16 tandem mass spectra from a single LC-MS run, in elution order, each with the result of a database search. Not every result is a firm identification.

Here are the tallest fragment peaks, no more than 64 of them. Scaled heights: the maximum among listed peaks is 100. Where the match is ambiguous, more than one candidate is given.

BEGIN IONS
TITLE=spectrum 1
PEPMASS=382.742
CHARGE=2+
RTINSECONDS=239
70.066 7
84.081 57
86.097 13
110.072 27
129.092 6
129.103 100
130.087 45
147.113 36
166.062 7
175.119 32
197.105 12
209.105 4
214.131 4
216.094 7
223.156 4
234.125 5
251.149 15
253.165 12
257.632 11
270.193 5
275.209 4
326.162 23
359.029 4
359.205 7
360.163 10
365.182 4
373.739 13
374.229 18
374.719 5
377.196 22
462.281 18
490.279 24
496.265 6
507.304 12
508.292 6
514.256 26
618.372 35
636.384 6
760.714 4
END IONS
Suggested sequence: not identified

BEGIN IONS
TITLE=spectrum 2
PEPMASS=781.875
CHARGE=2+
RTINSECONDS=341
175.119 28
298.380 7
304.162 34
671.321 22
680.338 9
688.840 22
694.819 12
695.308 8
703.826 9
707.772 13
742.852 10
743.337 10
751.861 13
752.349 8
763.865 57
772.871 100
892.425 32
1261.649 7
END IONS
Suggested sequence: not identified

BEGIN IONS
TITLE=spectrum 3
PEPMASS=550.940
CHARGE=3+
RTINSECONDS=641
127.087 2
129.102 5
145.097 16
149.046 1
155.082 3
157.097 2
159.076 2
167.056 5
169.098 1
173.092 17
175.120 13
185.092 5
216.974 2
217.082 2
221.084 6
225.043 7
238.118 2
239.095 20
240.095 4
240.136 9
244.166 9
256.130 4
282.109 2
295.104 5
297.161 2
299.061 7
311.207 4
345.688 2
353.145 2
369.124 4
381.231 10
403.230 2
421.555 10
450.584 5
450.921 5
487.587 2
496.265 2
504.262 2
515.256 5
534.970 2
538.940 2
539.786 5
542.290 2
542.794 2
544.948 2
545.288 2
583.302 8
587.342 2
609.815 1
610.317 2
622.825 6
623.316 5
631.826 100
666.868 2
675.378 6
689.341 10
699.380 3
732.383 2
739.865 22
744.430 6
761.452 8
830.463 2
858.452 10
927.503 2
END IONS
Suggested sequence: unknown

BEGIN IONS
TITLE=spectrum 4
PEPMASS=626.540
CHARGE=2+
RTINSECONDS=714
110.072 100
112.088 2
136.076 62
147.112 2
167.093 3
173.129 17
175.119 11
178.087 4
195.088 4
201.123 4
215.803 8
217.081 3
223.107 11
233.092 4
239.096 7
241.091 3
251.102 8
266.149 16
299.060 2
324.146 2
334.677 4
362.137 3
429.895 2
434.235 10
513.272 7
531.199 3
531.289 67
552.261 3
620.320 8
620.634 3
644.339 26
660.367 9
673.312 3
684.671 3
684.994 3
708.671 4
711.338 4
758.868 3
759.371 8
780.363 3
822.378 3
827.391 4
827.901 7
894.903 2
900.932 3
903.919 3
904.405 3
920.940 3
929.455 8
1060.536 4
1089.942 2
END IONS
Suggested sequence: unassigned

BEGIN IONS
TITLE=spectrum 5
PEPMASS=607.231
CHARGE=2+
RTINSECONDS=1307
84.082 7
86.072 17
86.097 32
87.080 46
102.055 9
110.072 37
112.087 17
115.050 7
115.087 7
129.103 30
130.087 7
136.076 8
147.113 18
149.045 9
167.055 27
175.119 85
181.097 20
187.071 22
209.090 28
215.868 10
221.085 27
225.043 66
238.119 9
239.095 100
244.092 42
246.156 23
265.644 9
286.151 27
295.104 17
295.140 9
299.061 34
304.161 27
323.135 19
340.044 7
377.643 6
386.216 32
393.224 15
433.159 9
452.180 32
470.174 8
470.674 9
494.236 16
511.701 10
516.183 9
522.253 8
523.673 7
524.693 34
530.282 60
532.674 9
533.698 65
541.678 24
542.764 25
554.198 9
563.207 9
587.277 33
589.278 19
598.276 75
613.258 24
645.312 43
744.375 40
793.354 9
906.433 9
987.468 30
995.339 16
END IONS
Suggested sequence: not identified
Seems to contain ions of: EPGGEVDHFAR (2+, m/z 607.28): y1 175.119, y2 246.156, y3 393.224, y4 530.282, y5 645.312, y6 744.375, y9 987.468

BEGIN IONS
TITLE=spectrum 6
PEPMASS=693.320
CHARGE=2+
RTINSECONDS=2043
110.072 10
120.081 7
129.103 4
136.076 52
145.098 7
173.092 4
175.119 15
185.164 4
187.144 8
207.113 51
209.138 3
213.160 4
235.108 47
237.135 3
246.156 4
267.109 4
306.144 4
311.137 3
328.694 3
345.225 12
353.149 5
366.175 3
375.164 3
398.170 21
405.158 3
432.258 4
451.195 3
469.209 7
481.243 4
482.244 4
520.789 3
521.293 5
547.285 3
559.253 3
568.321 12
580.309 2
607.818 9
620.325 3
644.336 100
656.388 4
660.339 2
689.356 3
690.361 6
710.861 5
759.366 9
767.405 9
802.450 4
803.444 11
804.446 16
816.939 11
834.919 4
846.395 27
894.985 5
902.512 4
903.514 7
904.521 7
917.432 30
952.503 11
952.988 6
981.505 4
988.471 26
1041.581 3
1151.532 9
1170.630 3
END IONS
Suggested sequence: no confident match

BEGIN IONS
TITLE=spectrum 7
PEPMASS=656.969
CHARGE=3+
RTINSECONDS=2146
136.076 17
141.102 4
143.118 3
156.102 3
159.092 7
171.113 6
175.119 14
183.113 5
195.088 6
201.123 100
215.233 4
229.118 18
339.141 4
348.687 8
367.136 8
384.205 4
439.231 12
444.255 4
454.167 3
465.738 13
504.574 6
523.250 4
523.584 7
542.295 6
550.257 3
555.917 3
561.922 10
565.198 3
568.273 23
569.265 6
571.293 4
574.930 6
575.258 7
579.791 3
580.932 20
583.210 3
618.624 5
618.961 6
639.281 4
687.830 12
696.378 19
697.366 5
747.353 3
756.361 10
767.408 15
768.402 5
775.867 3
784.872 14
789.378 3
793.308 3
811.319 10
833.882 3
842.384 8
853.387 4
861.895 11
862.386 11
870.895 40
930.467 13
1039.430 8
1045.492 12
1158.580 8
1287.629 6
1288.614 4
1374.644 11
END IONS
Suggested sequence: not identified

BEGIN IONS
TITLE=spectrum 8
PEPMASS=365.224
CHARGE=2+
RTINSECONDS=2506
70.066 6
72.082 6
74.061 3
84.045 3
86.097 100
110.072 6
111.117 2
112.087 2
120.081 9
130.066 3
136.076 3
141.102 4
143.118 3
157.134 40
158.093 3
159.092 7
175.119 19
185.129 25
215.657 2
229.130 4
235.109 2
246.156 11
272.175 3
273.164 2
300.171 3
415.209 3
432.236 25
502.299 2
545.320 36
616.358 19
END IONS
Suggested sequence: unknown

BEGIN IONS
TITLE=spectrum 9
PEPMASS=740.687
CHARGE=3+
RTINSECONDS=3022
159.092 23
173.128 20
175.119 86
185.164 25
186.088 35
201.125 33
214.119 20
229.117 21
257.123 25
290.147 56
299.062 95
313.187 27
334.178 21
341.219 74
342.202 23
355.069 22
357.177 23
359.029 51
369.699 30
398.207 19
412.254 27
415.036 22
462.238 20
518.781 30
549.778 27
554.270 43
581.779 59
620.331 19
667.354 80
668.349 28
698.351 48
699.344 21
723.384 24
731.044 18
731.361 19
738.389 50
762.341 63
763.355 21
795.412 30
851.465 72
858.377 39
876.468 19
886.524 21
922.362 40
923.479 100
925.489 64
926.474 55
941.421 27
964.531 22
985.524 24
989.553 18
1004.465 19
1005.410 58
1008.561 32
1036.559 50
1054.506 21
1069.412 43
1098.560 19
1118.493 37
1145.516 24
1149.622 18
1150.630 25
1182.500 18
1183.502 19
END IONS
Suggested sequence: LLGGEFC[Carbamidomethyl]GAEYDLGHQVQAR 35%
Matched peaks:
y1	175.119
b4	341.219
y3-NH3	357.177
y6(2+)	369.699
y7(2+)	398.207
y6	738.389
y7	795.412

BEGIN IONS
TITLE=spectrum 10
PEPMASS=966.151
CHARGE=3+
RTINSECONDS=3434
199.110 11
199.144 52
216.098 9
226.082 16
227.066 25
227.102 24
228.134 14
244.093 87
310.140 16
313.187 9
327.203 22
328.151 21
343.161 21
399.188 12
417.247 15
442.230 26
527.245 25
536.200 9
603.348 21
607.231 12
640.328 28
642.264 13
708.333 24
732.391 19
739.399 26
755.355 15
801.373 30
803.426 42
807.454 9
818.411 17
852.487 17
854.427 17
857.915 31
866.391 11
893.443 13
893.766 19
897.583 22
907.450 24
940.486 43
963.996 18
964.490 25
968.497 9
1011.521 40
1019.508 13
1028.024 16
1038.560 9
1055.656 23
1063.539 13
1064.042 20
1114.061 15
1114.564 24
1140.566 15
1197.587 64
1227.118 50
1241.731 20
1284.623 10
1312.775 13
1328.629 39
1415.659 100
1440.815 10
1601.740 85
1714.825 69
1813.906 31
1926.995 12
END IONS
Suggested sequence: unidentified

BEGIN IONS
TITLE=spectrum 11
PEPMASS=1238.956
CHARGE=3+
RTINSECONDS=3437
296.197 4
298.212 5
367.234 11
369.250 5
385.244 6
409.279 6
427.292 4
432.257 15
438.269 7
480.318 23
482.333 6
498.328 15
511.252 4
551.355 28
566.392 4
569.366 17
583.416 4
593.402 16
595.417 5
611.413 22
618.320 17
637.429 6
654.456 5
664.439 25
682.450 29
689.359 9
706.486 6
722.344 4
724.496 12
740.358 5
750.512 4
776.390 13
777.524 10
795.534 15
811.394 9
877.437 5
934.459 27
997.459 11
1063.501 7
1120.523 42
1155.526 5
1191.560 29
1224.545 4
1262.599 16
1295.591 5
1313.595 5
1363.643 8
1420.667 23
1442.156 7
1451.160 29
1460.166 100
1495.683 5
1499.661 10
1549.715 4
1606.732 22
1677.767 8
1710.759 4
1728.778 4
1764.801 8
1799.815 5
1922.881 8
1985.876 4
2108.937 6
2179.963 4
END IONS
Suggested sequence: none found

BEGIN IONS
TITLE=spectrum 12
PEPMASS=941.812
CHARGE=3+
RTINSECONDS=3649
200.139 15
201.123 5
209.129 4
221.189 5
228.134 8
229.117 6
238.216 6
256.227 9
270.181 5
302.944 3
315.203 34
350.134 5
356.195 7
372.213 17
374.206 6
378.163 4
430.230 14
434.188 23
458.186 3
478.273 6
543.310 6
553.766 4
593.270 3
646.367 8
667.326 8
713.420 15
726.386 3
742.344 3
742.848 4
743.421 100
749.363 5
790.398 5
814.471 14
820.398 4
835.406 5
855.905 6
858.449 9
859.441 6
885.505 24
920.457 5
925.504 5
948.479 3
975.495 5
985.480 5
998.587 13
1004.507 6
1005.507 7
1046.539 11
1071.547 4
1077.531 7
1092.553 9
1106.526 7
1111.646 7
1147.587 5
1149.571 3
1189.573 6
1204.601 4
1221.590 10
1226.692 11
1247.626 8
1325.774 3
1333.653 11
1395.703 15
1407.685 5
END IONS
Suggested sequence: SATTDLEATLEGLLSVESFDPPAGFVR via the M+1 peak 90%
Theoretical neutral mass: 2821.4022 Da
Matched peaks:
int SFD	350.134
y7(2+)	372.213
b5-H2O	458.186
y4	478.273
y6	646.367
y7-NH3	726.386
y7	743.421
y8	858.449
b10-H2O	985.480
y9	1005.507
y10	1092.553
b12	1189.573
y11	1221.590
y13	1407.685

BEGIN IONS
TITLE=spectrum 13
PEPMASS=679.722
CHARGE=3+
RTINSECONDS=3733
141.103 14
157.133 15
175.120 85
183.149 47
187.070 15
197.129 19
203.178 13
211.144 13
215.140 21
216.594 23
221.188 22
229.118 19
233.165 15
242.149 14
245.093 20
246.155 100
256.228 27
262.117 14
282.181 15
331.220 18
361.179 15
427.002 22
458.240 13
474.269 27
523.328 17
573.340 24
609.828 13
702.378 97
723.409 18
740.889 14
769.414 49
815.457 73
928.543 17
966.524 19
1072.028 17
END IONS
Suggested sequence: no reliable match

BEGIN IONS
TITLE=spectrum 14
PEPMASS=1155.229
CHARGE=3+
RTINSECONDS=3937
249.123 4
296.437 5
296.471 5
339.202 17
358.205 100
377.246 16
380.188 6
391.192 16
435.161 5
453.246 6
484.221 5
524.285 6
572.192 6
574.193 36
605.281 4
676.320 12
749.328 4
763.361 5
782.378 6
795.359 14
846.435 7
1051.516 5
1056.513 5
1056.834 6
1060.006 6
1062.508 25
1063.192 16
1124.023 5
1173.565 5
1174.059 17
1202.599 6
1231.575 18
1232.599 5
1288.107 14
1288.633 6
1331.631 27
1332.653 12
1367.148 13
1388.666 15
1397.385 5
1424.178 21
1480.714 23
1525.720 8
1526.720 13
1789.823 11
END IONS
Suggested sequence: unknown

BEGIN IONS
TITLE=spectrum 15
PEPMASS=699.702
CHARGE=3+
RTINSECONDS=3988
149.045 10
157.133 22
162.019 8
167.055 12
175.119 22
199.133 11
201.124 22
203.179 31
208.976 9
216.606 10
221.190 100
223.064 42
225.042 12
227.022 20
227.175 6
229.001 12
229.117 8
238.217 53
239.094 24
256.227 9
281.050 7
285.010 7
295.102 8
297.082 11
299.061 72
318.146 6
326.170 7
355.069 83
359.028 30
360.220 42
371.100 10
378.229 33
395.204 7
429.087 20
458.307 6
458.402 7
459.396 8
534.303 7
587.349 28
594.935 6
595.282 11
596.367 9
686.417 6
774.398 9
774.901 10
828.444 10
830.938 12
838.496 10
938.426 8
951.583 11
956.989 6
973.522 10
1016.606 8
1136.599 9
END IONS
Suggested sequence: unknown

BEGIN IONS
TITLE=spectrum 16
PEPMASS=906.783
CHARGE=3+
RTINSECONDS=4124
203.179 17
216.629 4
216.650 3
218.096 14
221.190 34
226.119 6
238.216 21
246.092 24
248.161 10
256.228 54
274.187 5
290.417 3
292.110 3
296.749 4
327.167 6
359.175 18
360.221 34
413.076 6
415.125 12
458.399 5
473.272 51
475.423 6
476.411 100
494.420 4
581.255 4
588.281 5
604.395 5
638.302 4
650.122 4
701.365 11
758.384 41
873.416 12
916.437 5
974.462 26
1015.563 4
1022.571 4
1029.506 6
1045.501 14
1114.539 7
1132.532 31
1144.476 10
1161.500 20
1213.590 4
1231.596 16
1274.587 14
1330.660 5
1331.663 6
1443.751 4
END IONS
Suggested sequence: unidentified
Seems to contain ions of: NMITGAAQMDGAILVVSATDGPMPQTK (3+, m/z 906.45): b2 246.092, y2 248.161, b3 359.175, y4 473.272, b6 588.281, y6 701.365, y7 758.384, y8 873.416, y9 974.462, y10 1045.501, y11 1132.532, b12 1161.500, y12 1231.596, b13 1274.587, y13 1330.660, y14 1443.751

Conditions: Taxonomy: Frankia alni ACN14a. Sample conditions: strain: ACN14a. Protease used: trypsin. The data come from Q Exactive.